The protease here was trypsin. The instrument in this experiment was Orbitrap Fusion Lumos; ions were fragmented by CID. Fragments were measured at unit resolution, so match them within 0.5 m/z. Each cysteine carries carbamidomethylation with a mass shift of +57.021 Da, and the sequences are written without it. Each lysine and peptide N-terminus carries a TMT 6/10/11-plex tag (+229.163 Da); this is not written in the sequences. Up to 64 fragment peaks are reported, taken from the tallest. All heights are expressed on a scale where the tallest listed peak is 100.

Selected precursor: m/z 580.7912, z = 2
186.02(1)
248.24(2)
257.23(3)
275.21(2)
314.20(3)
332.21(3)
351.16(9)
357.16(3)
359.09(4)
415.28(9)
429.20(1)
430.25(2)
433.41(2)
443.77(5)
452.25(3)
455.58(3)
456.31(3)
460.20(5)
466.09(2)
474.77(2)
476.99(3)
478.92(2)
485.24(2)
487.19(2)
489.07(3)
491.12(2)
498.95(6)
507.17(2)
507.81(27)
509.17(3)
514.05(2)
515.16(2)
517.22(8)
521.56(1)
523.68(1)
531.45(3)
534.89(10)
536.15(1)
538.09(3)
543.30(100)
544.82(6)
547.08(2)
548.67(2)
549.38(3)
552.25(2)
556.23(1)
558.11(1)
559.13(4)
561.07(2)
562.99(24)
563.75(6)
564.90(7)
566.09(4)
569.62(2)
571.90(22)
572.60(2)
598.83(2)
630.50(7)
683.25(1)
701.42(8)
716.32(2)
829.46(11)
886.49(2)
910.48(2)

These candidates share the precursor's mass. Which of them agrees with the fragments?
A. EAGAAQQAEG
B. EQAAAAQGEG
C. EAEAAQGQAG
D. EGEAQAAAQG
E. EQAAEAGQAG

C, EAEAAQGQAG. Series b and y, matched ions: 4 for A, 3 for B, 11 for C, 4 for D and 7 for E.

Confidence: 99%
Ions assigned: {"257.23": "y3-H2O", "314.20": "y4-H2O", "332.21": "y4", "359.09": "b1", "460.20": "y5", "559.13": "b3", "571.90": "precursor-H2O²⁺", "630.50": "b4", "701.42": "b5", "829.46": "b6", "886.49": "b7"}